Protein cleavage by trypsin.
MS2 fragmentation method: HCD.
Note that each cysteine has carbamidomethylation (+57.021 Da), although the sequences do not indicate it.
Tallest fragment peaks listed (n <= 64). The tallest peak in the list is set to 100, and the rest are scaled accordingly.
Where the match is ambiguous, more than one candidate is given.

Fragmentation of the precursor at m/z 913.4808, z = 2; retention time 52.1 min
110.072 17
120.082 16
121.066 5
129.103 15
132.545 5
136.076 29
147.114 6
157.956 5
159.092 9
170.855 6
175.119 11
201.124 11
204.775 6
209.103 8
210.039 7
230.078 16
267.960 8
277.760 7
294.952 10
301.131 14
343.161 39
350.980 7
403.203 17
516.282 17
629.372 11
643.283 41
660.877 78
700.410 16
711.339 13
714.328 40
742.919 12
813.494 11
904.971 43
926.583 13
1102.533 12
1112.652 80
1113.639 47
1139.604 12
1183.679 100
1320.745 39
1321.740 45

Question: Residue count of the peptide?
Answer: It has 16 residues.

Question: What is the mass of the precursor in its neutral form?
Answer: It comes to 1824.947 Da, via (m/z − 1.00728) × 2.

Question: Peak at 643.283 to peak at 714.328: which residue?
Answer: The spacing comes out at 71.045. That corresponds to alanine (A), residue mass 71.037.

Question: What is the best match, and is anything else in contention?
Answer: NDLYHAGELLALLNNR
Certainty: almost certain, 99%

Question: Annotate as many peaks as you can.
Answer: imm H at 110.072 | imm Y at 136.076 | y1 at 175.119 | internal HA at 209.103 | b2 at 230.078 | internal YH at 301.131 | b3 at 343.161 | y3 at 403.203 | y4 at 516.282 | y5 at 629.372 | b5 at 643.283 | y12²⁺ at 660.877 | y6 at 700.410 | b6 at 714.328 | y7 at 813.494 | precursor-NH3²⁺ at 904.971 | y8 at 926.583 | y10 at 1112.652 | y11 at 1183.679 | y12 at 1320.745 | y12 iso1 at 1321.740

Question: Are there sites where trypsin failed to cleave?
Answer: No site was missed.

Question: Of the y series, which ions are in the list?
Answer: y1, y3, y4, y5, y6, y7, y8, y10, y11 and y12.

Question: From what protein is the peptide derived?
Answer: Acid-sensing ion channel 1 (ASIC1, P78348), residues 106 to 121.